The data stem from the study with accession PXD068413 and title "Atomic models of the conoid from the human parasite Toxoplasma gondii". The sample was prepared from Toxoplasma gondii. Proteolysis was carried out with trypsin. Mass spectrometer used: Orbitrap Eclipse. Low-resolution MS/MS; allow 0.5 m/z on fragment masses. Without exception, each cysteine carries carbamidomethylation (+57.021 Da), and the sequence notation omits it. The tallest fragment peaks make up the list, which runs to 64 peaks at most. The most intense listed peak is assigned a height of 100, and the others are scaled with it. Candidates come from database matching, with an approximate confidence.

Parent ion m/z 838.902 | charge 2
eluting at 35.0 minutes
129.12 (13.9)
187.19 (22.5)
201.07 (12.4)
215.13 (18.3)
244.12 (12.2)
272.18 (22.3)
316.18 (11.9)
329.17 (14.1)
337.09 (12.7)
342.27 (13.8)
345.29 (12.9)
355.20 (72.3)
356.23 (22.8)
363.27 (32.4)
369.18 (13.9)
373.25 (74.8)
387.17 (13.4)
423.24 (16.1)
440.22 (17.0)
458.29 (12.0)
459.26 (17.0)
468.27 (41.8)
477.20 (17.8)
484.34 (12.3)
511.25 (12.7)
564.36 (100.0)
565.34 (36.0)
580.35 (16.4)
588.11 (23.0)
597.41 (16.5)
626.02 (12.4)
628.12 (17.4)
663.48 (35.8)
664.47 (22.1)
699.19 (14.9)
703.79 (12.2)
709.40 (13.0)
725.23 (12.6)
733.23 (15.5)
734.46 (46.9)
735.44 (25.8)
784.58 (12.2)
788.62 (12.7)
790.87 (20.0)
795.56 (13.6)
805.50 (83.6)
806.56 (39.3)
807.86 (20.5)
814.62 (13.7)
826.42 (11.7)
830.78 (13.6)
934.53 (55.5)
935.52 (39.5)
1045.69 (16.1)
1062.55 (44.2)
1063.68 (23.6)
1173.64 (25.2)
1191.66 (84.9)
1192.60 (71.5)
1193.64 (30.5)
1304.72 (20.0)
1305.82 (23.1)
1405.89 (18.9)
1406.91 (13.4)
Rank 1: GDVTIEQEAAVSNSEK
Confidence: firm
PTMs: none
Molecular formula: C68H113N19O30
Bonds covered: 11 of 15
Marked peaks: y5 at 564.36, y11 at 1191.66, y8 at 805.50, b4 at 373.25, b4-18 at 355.20, y11 isotope at 1192.60, y9 at 934.53, y7 at 734.46, y10 at 1062.55, y9 isotope at 935.52, y8 isotope at 806.56, y5 isotope at 565.34, y6 at 663.48, y3 at 363.27, y7 isotope at 735.44, y11-18 at 1173.64, y10 isotope at 1063.68, b4-18 isotope at 356.23, b3 at 272.18, y12 at 1304.72, y13 at 1405.89, y4 at 477.20, y4-18 at 459.26, b6-18 at 597.41, y1-18 at 129.12, y13 isotope at 1406.91, a4 or y3-18 at 345.29, a3 at 244.12, a5 at 458.29